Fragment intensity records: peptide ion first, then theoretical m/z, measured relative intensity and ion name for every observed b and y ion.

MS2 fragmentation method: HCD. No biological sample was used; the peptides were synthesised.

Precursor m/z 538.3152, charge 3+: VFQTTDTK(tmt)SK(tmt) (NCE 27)
247.144   170 b2
375.203   130 b3
376.276   80 y1
410.786   70 y3^2+
461.310   150 y4^2+
463.308   130 y2
518.824   230 y5^2+
569.348   370 y6^2+
619.871   1000 y7^2+
683.901   730 y8^2+
757.435   90 y9^2+

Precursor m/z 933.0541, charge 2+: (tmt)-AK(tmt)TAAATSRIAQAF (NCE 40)
166.086   550 y1
301.207   750 b1
537.340   1000 b7^2+
580.856   450 b8^2+
658.465   1000 b2
658.906   800 b9^2+
705.404   250 y6
750.967   550 b11^2+
759.513   550 b3
782.954   250 y13^2+
792.436   400 y7
814.996   550 b12^2+
830.550   650 b4
850.515   300 b13^2+
893.484   300 y8
901.587   700 b5
964.521   250 y9
972.624   500 b6
1035.558   400 y10
1073.672   450 b7
1106.595   700 y11
1160.704   250 b8
1207.643   700 y12
1564.901   250 y13

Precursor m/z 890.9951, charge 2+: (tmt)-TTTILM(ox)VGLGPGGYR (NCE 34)
175.119   900 y1
331.218   700 b1
360.195   50 y7^2+
395.204   50 y3
432.266   450 b2
533.313   1000 b3
549.278   200 y5
606.299   400 y6
646.397   950 b4
719.383   200 y7
759.481   750 b5
776.405   550 y8
875.473   500 y9
906.517   150 b6
1005.585   100 b7
1062.607   100 b8
1135.593   100 y11
1232.712   100 b10
1386.786   600 b12
1450.772   100 y14

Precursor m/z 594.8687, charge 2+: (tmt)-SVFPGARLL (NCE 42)
132.102   50 y1
245.186   90 y2
313.703   10 y6^2+
317.202   490 b1
401.287   60 y3
416.271   650 b2
472.779   320 b7^2+
529.346   50 y5
563.339   1000 b3
626.398   340 y6
660.392   40 b4
717.413   310 b5
773.467   170 y7
788.450   140 b6
872.535   120 y8

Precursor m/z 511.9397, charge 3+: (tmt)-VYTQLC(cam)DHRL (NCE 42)
132.102   10 y1
213.135   60 y3^2+
288.203   110 y2
329.239   730 b1
350.663   40 y5^2+
425.262   1000 y3
492.302   690 b2
540.289   120 y4
593.350   360 b3
700.320   290 y5
721.408   180 b4
813.404   90 y6
941.462   10 y7

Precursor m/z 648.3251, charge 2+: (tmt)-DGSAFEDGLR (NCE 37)
175.119   440 y1
288.203   20 y2
345.224   1000 y3
402.219   50 b2
460.251   140 y4
489.251   130 b3
560.288   280 b4
589.294   20 y5
707.356   210 b5
736.362   30 y6
807.400   40 y7
836.399   160 b6
894.432   30 y8
951.453   770 y9
1008.447   240 b8

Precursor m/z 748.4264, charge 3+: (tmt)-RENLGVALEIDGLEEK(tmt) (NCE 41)
315.182   60 b3^2+
371.724   40 b4^2+
376.276   700 y1
386.271   30 b1
400.235   260 b5^2+
449.769   590 b6^2+
485.288   1000 b7^2+
505.318   460 y2
515.314   50 b2
541.830   380 b8^2+
606.351   850 b9^2+
629.357   40 b3
634.361   470 y3
662.893   60 b10^2+
720.406   250 b11^2+
747.445   130 y4
748.917   330 b12^2+
799.462   230 b5
804.466   450 y5
805.459   170 b13^2+
898.531   200 b6
919.493   440 y6
969.568   370 b7
1032.578   130 y7
1082.652   110 b8
1161.620   70 y8
1211.695   240 b9
1439.806   60 b11
1496.827   30 b12

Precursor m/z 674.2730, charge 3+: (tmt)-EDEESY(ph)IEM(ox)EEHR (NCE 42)
175.119   680 y1
312.178   780 y2
359.213   170 b1
423.674   30 y6^2+
441.220   310 y3
474.240   820 b2
480.216   20 y7^2+
570.263   310 y4
603.282   760 b3
717.298   120 y5
732.325   1000 b4
819.357   790 b5
846.341   150 y6
959.425   30 y7
1062.387   230 b6
1175.471   30 b7
1304.513   40 b8

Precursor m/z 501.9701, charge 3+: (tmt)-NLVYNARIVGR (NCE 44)
175.119   440 y1
232.140   180 y2
300.701   20 y5^2+
331.209   240 y3
336.219   50 y6^2+
344.213   780 b1
393.241   30 y7^2+
444.293   320 y4
457.297   1000 b2
474.772   70 y8^2+
524.307   70 y9^2+
530.809   120 b7^2+
556.366   540 b3
580.849   90 y10^2+
600.394   10 y5
719.429   120 b4
785.474   10 y7
833.472   40 b5
904.509   40 b6
948.537   30 y8